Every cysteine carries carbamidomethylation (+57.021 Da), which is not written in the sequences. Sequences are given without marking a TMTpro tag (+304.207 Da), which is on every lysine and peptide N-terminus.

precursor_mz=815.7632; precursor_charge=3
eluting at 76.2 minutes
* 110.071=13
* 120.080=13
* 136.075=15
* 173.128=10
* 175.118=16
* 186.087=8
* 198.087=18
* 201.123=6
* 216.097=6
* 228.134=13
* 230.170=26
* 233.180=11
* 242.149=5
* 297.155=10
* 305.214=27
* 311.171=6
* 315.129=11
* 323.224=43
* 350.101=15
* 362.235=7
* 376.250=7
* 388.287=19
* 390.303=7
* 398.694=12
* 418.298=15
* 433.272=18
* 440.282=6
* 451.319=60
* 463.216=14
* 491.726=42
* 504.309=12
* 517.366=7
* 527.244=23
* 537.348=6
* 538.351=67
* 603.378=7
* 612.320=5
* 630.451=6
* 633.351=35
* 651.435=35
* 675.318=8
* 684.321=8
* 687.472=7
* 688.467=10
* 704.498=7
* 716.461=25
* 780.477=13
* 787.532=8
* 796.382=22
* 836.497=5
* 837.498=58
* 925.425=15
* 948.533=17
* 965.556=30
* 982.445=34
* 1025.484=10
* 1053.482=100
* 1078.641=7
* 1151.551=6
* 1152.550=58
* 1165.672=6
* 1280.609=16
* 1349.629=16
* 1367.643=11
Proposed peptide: QAEM[+31.9898]EGAVQSIQGELSK, 0.90
Modifications: dioxidation on M4
Elemental formula: C90[13C]14H175N23[15N]4O37S
Calculated monoisotopic mass: 2444.2714 Da
Mass error: -1.5 ppm
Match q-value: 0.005
Protein: Caveolae-associated protein 1 (CAVIN1, Q6NZI2)
Precursor neutral mass: 2444.268 Da
Order not fixed by the main ion series: none
Peak annotations:
* 110.071=13 [?]
* 120.080=13 [?]
* 136.075=15 [?]
* 173.128=10 [SI-CO internal]
* 175.118=16 [?]
* 186.087=8 [QG internal]
* 198.087=18 [QS-H2O internal]
* 201.123=6 [SI internal]
* 216.097=6 [QS internal]
* 228.134=13 [VQ internal]
* 230.170=26 [?]
* 233.180=11 [?]
* 242.149=5 [IQ internal]
* 297.155=10 [?]
* 305.214=27 [intact tag]
* 311.171=6 [?]
* 315.129=11 [QGE internal]
* 323.224=43 [?]
* 350.101=15 [M[+31.9898]EG internal]
* 362.235=7 [?]
* 376.250=7 [?]
* 388.287=19 [?]
* 390.303=7 [?]
* 398.694=12 [?]
* 418.298=15 [?]
* 433.272=18 [b1]
* 440.282=6 [?]
* 451.319=60 [y1]
* 463.216=14 [?]
* 491.726=42 [?]
* 504.309=12 [b2]
* 517.366=7 [?]
* 527.244=23 [?]
* 537.348=6 [?]
* 538.351=67 [y2]
* 603.378=7 [?]
* 612.320=5 [?]
* 630.451=6 [?]
* 633.351=35 [b3]
* 651.435=35 [y3]
* 675.318=8 [?]
* 684.321=8 [?]
* 687.472=7 [?]
* 688.467=10 [?]
* 704.498=7 [?]
* 716.461=25 [?]
* 780.477=13 [y4]
* 787.532=8 [?]
* 796.382=22 [b4]
* 836.497=5 [?]
* 837.498=58 [y5]
* 925.425=15 [b5]
* 948.533=17 [y6-NH3]
* 965.556=30 [y6]
* 982.445=34 [b6]
* 1025.484=10 [a7]
* 1053.482=100 [b7]
* 1078.641=7 [y7]
* 1151.551=6 [?]
* 1152.550=58 [b8]
* 1165.672=6 [y8]
* 1280.609=16 [b9]
* 1349.629=16 [b10-H2O]
* 1367.643=11 [b10]

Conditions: Organism: Homo sapiens. Enzyme: trypsin. Fragmentation was carried out by HCD, with Orbitrap Exploris 480 as the instrument.